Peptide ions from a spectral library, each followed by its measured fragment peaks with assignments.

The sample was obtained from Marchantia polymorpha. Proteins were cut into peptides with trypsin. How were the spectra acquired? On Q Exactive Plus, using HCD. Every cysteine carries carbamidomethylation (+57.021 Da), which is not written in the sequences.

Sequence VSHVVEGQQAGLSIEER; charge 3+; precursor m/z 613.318
101.071 440 imm Q
110.071 131 imm H
120.081 127
129.102 621
136.076 468
147.112 250
159.113 315 a2
175.119 231 y1
186.087 210 GQ internal
187.107 357 b2
216.134 134
268.166 126
284.171 125
304.161 132 y2
324.165 194 b3
363.201 217
418.716 199 b8(2+)
423.234 203 b4
427.229 186
433.205 234 y3
460.252 602
482.746 138 b9(2+)
494.745 174
519.756 206
522.304 229 b5
546.287 180 y4
563.274 313
633.319 721 y5
651.346 230 b6
706.388 169
746.401 179 y6
803.424 999 y7
836.424 232 b8
874.462 414 y8
878.434 403
938.434 127
939.439 370
1009.481 253
1038.506 204
1125.538 205
How sure: 99%

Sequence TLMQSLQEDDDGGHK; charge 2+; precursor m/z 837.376
101.071 139 imm Q
104.053 290 imm M
149.074 186
187.144 900 a2
215.139 917 b2
216.098 72 QS internal
260.106 509 MQ internal
301.157 74
346.178 204 b3
347.136 170 MQS internal
363.206 112
397.243 76
398.213 294 y4
474.237 98 b4
513.240 159 y5
561.269 106 b5
600.751 73 y11(2+)
628.266 165 y6
655.781 155 y12-18(2+)
656.268 181 y12-17(2+)
664.785 120 y12(2+)
712.784 113
721.300 116 y13-18(2+)
730.308 445 y13(2+)
743.296 227 y7
828.374 106 precursor-18(2+)
854.319 103 y8-18
872.334 440 y8
982.378 129 y9-18
983.367 372 y9-17
1000.394 494 y9
1113.475 466 y10
1114.464 101
1182.483 141
1183.469 89
1200.510 999 y11
1311.536 245 y12-17
1328.550 194
1459.615 257 y13
1460.594 88
How sure: 99%